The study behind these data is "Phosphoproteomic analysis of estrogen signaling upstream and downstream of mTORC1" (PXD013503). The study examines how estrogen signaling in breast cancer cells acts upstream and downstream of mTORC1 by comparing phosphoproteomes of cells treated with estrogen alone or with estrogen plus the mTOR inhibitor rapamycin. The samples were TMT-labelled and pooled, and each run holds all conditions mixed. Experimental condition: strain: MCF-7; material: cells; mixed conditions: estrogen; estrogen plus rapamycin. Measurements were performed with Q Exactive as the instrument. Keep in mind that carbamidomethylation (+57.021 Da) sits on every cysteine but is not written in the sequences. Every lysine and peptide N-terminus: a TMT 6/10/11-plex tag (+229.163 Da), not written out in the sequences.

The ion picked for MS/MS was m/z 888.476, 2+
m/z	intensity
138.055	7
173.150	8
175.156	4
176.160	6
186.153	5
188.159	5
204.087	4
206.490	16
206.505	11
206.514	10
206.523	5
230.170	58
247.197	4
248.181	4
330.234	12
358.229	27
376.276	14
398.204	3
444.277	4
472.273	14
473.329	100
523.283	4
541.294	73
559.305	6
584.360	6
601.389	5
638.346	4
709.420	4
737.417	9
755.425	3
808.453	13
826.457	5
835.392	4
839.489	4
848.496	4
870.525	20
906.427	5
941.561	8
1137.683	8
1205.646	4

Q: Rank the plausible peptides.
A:
1) QNS(ph)PVAPTAQPK (firm, 99%)

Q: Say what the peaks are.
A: 473.329 is y2, 541.294 is b3-H3PO4, 230.170 is intact tag, 358.229 is b1, 870.525 is y6, 376.276 is y1, 472.273 is b2, 808.453 is b6-H3PO4, 330.234 is a1, 737.417 is b5-H3PO4, 1137.683 is y9, 941.561 is y7, 584.360 is y3-NH3, 601.389 is y3, 906.427 is b6, 444.277 is a2, 1205.646 is b10-H3PO4, 835.392 is b5, 638.346 is b4-H3PO4, 839.489 is prec-H3PO4²⁺, 398.204 is internal PTAQ